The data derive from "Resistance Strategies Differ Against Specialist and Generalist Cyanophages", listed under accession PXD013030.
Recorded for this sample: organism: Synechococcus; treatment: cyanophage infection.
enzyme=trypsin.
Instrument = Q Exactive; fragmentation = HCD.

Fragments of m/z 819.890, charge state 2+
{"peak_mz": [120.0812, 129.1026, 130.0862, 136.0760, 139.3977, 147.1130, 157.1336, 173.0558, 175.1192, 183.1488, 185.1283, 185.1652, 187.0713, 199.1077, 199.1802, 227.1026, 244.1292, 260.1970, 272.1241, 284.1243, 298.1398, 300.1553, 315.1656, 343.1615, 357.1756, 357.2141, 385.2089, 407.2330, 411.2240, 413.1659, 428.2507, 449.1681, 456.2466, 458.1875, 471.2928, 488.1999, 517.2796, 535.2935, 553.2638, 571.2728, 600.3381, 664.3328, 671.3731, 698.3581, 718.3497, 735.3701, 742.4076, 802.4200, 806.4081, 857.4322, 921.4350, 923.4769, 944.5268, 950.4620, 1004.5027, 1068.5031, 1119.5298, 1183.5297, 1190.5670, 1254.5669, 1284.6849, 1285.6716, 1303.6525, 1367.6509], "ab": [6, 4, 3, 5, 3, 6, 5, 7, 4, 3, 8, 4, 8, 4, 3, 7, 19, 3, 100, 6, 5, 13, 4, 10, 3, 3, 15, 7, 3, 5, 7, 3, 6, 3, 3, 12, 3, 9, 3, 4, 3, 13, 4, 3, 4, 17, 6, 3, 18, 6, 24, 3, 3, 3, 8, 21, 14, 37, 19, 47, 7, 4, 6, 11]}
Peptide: DGVIADFDAAEQM[+15.9949]LK
Match probability: 0.99
Lower-ranked matches: none close
PTMs: oxidation on M13; Molecular formula: C70H111N17O26S; Theoretical neutral mass: 1637.7607 Da; Precursor neutral mass: 1637.765 Da
Assignments: y1 at 147.1130, y2 at 260.1970, y3 at 407.2330, y4 at 535.2935, y5 at 664.3328, y6 at 735.3701, y7 at 806.4081, y8 at 921.4350, y9 at 1068.5031, y10 at 1183.5297, y11 at 1254.5669, y12 at 1367.6509, b2 at 173.0558, b3 at 272.1241, b4 at 385.2089, b5 at 456.2466, b6 at 571.2728, y1-H2O at 129.1026, y1-NH3 at 130.0862, y4-CH4SO at 471.2928, y4-H2O at 517.2796, y5-CH4SO at 600.3381, y6-CH4SO at 671.3731, y7-CH4SO at 742.4076, y8-CH4SO at 857.4322, y9-CH4SO at 1004.5027, y10-CH4SO at 1119.5298, y11-CH4SO at 1190.5670, y12-CH4SO at 1303.6525, b6-H2O at 553.2638, a3 at 244.1292, a4 at 357.2141, a5 at 428.2507, int(IA-CO) at 157.1336, int(IA) at 185.1283, int(AD) at 187.0713, int(IAD) at 300.1553, int(ADFD) at 449.1681, imm F at 120.0812